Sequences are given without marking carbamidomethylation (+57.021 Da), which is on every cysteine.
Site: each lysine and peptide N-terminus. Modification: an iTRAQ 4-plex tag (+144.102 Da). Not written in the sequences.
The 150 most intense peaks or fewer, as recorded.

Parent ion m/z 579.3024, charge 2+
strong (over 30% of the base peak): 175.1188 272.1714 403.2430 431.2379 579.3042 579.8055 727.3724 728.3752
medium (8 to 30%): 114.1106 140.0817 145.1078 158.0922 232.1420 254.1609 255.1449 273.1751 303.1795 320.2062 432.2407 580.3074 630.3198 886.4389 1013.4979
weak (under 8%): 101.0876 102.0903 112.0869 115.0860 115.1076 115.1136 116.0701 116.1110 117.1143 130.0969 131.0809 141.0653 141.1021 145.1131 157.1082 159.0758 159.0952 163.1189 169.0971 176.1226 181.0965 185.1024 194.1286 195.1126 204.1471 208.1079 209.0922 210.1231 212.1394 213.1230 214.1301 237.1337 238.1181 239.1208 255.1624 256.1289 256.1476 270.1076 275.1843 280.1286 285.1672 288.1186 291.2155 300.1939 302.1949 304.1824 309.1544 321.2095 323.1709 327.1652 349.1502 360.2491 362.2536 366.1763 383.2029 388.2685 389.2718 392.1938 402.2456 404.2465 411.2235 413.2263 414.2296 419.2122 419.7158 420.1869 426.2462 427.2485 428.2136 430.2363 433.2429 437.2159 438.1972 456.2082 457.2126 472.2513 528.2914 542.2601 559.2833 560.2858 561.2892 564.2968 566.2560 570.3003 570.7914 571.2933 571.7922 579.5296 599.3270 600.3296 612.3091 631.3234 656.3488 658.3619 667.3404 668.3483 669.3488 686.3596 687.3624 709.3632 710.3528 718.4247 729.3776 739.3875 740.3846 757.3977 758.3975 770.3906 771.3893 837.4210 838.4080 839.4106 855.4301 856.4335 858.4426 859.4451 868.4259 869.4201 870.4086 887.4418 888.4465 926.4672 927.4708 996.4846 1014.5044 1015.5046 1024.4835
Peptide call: SAQPASAEPR - secure
Theoretical neutral mass: 1156.5958 Da | Bond coverage: 9 of 9 | Source protein: Talin-1 (TLN1, Q9Y490) | Protein positions: 625-634 | Taxon: Homo sapiens | Neutral mass: 1156.590 Da | Order taken from the database: none
Peak labels:
112.0869  Imm-R-17
114.1106  reporter
115.1076  reporter
115.1136  reporter
116.1110  reporter
117.1143  reporter
131.0809  int. AS-28
141.0653  int. AS-18
141.1021  int. PA-28
145.1078  whole tag
157.1082  y1-18
158.0922  y1-17
159.0758  int. AS
159.0952  y1-17+i
169.0971  int. PA
175.1188  y1
176.1226  y1+i
204.1471  a1
232.1420  b1
238.1181  int. PAS-18
239.1208  int. PAS-18+i
254.1609  y2-18
255.1449  y2-17
255.1624  y2-18+i
256.1289  int. PAS
256.1476  y2-17+i
270.1076  int. SAE-18
272.1714  y2
273.1751  y2+i
275.1843  a2
285.1672  b2-18
288.1186  int. SAE
303.1795  b2
304.1824  b2+i
327.1652  int. PASA
383.2029  y3-18
403.2430  a3
404.2465  a3+i
413.2263  b3-18
414.2296  b3-18+i
419.2122  y8-18^2
419.7158  y8-18^2+i
431.2379  b3
432.2407  b3+i
433.2429  b3+2i
456.2082  int. PASAE
457.2126  int. PASAE+i
472.2513  y4
528.2914  b4
542.2601  y5-17
559.2833  y5
560.2858  y5+i
561.2892  y5+2i
570.3003  p-18^2
570.7914  p-17^2
571.2933  p-17^2+i
571.7922  p-17^2+2i
579.3042  p^2
579.8055  p^2+i
580.3074  p^2+2i
599.3270  b5
600.3296  b5+i
612.3091  y6-18
630.3198  y6
631.3234  y6+i
658.3619  a6
668.3483  b6-18
669.3488  b6-18+i
686.3596  b6
687.3624  b6+i
709.3632  y7-18
710.3528  y7-17
727.3724  y7
728.3752  y7+i
729.3776  y7+2i
739.3875  b7-18
740.3846  b7-18+i
757.3977  b7
758.3975  b7+i
837.4210  y8-18
838.4080  y8-17
839.4106  y8-17+i
855.4301  y8
856.4335  y8+i
858.4426  a8
859.4451  a8+i
868.4259  b8-18
869.4201  b8-17
886.4389  b8
887.4418  b8+i
888.4465  b8+2i
926.4672  y9
927.4708  y9+i

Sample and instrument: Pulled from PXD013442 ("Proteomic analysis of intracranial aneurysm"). The biological source of the sample is Homo sapiens. Proteolysis: trypsin. MS2 spectra: HCD, acquired on LTQ Orbitrap.